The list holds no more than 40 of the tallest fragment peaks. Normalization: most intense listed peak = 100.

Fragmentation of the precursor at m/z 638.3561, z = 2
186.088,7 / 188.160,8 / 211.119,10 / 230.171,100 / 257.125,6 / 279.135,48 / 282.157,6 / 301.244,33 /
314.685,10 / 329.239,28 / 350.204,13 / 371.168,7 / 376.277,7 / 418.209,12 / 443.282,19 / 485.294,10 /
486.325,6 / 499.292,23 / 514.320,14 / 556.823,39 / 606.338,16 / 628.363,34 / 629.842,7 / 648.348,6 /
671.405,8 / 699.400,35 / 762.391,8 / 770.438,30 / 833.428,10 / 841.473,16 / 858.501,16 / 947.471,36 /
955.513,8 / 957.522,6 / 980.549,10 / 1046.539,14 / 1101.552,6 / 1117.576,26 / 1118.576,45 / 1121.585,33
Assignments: y2 +PY = 279.135, y6 = 648.348, y7 +N = 762.391, y8 +A = 833.428, y9 +N = 947.471, b1 +(+229.16)-V = 329.239, b2 +N = 443.282, b3 +A = 514.320, b4 +N = 628.363, b5 +A = 699.400, b6 +A = 770.438, b7 +A = 841.473, b8++ +R = 499.292, y3-NH3 = 418.209, b8-NH3 = 980.549, a1 = 301.244, a3 = 486.325, a5 = 671.405, p-NH3++ = 629.842, int NA = 186.088, int ANA = 257.125, int NANA = 371.168, whole tag = 230.171
First choice: (+229.16)-VNANAAARPY [high, 99%]
Mods: a TMT 6/10/11-plex tag on the N-terminus; Mass error: +3.3 ppm; Explained intensity: 65%; Bonds covered: 8 of 9; Protein match: Long-chain-fatty-acid--CoA ligase ACSBG1 (Acsbg1, Q99PU5); Position in protein: 665-674; Taxon: Mus musculus; Order not shown by the fragments: P9-Y10

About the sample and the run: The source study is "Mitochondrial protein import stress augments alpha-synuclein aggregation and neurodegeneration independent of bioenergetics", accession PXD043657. Sample source (organism): Mus musculus. The sample: material: spinal cord, Triton X-100 insoluble fraction; extract: 0.5% Triton X-100 insoluble fraction. Protein cleavage by trypsin. The instrument used was Orbitrap Fusion Lumos.